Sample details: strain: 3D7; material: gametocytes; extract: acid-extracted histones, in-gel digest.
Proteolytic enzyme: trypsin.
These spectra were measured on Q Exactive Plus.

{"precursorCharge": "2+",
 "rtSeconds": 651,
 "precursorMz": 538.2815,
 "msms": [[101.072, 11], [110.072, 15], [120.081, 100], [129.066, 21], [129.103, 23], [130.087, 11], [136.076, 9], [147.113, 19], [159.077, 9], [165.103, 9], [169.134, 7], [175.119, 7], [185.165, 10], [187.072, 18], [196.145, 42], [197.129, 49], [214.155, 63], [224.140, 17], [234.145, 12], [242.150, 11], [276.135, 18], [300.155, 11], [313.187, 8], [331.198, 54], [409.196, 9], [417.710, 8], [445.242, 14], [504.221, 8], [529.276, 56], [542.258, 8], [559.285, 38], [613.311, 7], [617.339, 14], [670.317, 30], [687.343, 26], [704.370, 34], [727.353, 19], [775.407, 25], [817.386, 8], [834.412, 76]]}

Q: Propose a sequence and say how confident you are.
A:
1. QIFQNNPSK	near certain

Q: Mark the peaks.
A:
101.072,a1
120.081,immonium F
129.103,y1-H2O
130.087,y1-NH3
147.113,y1
214.155,a2
224.140,b2-H2O
234.145,y2
242.150,b2
276.135,internal-FQ
313.187,y3-H2O
331.198,y3
409.196,y7-NH3^2
417.710,y7^2
445.242,y4
504.221,internal-FQNN
529.276,precursor-H2O^2
542.258,y5-NH3
559.285,y5
613.311,b5-H2O
670.317,y6-NH3
687.343,y6
727.353,b6-H2O
817.386,y7-NH3
834.412,y7

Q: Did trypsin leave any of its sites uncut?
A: Zero missed sites.